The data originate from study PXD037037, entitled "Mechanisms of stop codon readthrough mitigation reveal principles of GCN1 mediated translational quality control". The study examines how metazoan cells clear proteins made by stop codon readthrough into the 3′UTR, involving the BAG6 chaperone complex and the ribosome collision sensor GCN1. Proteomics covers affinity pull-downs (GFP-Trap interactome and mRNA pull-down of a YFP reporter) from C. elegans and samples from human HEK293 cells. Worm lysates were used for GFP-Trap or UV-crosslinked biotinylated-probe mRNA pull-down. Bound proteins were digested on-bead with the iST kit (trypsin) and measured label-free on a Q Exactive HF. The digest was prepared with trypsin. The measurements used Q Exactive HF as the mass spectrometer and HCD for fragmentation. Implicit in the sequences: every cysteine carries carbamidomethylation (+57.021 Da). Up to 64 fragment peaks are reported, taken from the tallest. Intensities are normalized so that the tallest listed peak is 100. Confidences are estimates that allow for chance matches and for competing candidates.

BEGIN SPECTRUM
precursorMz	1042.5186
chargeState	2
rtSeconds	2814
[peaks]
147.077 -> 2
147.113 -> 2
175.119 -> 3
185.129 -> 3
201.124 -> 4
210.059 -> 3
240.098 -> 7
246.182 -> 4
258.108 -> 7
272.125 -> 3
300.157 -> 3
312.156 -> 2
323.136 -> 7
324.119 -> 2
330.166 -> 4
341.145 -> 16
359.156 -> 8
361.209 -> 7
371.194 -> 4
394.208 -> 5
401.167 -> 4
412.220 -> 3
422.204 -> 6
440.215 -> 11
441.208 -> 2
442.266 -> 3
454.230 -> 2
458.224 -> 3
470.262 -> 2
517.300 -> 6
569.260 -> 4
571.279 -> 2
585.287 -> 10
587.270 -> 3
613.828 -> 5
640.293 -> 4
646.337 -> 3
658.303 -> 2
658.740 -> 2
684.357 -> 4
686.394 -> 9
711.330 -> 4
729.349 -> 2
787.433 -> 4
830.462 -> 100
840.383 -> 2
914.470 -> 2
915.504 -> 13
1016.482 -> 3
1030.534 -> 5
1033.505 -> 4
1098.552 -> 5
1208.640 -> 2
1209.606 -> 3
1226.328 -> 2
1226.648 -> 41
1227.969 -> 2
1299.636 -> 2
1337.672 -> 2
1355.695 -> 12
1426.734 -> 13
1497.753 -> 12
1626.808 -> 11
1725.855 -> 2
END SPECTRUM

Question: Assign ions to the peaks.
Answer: y(1) = 147.113, y(6) = 686.394, y(7) = 787.433, y(8) = 915.504, y(9) = 1030.534, y(11) = 1226.648, y(11)(2+) = 613.828, y(12) = 1355.695, y(13) = 1426.734, y(14) = 1497.753, y(15) = 1626.808, y(16) = 1725.855, b(2) = 258.108, b(3) = 359.156, b(4) = 458.224, b(5) = 587.270, b(6) = 658.303, b(7) = 729.349, y(11)-18 = 1208.640, y(11)-17 = 1209.606, y(12)-18 = 1337.672, b(2)-18 = 240.098, b(3)-18 = 341.145, b(4)-18 = 440.215, b(5)-18 = 569.260, b(6)-18 = 640.293, b(7)-18 = 711.330, b(8)-18 = 840.383, p-18(2+) = 1033.505, internal TV = 201.124, internal EAA = 272.125, internal VEA = 300.157, internal PVD = 312.156, internal TVE = 330.166, internal VEAA = 371.194, internal EAAE = 401.167

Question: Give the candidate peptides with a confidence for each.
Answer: EQTVEAAEPVDQTPTGQRK [0.99]

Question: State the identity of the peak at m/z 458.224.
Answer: m/z 458.224 is identified as b(4), representing the first 4 residues (EQTV), charge 1+.